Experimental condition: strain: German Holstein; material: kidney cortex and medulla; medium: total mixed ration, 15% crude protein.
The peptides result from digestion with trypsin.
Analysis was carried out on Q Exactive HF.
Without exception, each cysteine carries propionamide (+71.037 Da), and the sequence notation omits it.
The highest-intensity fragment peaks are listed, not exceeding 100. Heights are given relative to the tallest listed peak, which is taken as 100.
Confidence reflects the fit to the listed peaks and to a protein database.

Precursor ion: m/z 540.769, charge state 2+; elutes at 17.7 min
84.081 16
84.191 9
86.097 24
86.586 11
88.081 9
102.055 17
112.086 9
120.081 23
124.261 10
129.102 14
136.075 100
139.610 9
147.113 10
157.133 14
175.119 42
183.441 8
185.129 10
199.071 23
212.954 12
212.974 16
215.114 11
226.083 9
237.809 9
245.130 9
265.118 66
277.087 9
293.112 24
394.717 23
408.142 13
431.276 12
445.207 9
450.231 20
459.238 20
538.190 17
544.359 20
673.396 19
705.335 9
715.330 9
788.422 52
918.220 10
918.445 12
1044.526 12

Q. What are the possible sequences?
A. YEDEIQKR [99%]

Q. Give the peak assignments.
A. 175.119 -> y1, 431.276 -> y3, 544.359 -> y4, 673.396 -> y5, 788.422 -> y6, 394.717 -> y6++, 459.238 -> y7++, 293.112 -> b2, 408.142 -> b3, 450.231 -> y7-H2O++, 445.207 -> b7-NH3++, 265.118 -> a2, 84.081 -> K-NH3 immonium, 86.097 -> L/I immonium, 102.055 -> E immonium, 112.086 -> R-NH3 immonium, 136.075 -> Y immonium